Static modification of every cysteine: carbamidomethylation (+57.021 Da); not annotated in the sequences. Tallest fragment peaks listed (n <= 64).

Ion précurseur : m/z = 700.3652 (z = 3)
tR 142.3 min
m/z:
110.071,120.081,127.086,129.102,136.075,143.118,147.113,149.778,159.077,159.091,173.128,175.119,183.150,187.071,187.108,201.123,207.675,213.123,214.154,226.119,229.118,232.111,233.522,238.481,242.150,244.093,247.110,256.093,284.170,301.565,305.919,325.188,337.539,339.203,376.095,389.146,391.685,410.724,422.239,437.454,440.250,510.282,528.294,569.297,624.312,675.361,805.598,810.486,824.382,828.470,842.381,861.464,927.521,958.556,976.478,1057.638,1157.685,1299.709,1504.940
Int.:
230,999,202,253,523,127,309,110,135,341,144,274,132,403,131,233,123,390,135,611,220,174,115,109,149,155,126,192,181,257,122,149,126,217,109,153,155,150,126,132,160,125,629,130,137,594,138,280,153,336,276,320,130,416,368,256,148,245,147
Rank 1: ADSSPQLTPIIDSVFPFHK
Reliability: strong, 90%
PTMs: none; Elemental formula: C97H147N23O29; Calculated mass: 2098.0735 Da; Mass error: +0.1 ppm; Matched intensity: 39%; Backbone bonds with an ion: 8 of 18; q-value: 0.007; Protein match: Enoyl reductase (ER) domain-containing protein (DPMN_055697, A0A9D4CS32)
Peak identities: 110.071 (Imm-H); 120.081 (Imm-F); 129.102 (y1-H2O); 147.113 (y1); 159.077 (a2); 187.071 (b2); 256.093 (b3-H2O); 284.170 (y2); 339.203 (PQL internal); 440.250 (PQLT internal); 510.282 (y4-H2O); 528.294 (y4); 675.361 (y5); 861.464 (y7); 976.478 (y8); 1299.709 (y11)

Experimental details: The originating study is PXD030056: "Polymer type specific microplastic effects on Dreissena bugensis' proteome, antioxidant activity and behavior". The biological material was derived from Dreissena rostriformis bugensis. Recorded for this sample: material: digestive gland. Cleavage enzyme: trypsin. Instrument = Q Exactive HF-X.